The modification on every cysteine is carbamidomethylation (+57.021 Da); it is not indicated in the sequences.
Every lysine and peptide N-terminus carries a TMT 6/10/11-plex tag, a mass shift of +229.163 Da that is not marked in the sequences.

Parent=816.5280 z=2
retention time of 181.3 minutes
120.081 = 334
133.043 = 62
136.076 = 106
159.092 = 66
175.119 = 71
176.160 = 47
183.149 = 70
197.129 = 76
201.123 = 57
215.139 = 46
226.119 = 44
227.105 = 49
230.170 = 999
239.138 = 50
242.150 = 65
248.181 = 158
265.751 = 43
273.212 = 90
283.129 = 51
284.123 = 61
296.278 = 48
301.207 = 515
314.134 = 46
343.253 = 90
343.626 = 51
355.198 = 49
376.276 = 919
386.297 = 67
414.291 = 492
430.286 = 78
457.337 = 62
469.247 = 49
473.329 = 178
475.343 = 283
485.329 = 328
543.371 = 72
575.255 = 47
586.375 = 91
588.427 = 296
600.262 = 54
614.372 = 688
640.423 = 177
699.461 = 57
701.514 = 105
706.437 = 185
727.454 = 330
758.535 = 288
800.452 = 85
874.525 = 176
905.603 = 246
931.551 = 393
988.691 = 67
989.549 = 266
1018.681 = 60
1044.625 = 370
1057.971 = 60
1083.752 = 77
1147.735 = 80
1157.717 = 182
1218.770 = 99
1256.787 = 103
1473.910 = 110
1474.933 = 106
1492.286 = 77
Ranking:
- ALAELFGLLVK | 99%
Formula: C73[13C]8H136N14[15N]2O18; Share of listed intensity explained: 71%; Bond coverage: 10 of 10; Residues whose order the peaks leave open: none
Peak labels:
y1	376.276
y2	475.343
y3	588.427
y4	701.514
y5	758.535
y6	905.603
y7	1018.681
y8	1147.735
y9	1218.770
b1	301.207
b2	414.291
b3	485.329
b4	614.372
b5	727.454
b6	874.525
b7	931.551
b8	1044.625
b9	1157.717
b10	1256.787
a1	273.212
a2	386.297
a3	457.337
a4	586.375
a5	699.461
immonium F	120.081
cleaved tag	230.170

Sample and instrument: The sample was obtained from Homo sapiens. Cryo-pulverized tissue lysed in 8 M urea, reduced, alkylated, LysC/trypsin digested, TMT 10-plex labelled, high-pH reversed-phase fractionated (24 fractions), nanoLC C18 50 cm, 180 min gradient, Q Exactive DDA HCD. Recorded for this sample: material: lung tissue; clinical group: never-smoker lung adenocarcinoma without EGFR or ALK alteration; extract: tryptic peptides, high-pH reversed-phase fraction, global proteome; fraction: 14. Enzyme used for proteolysis: trypsin. Instrument = Q Exactive; fragmentation = HCD.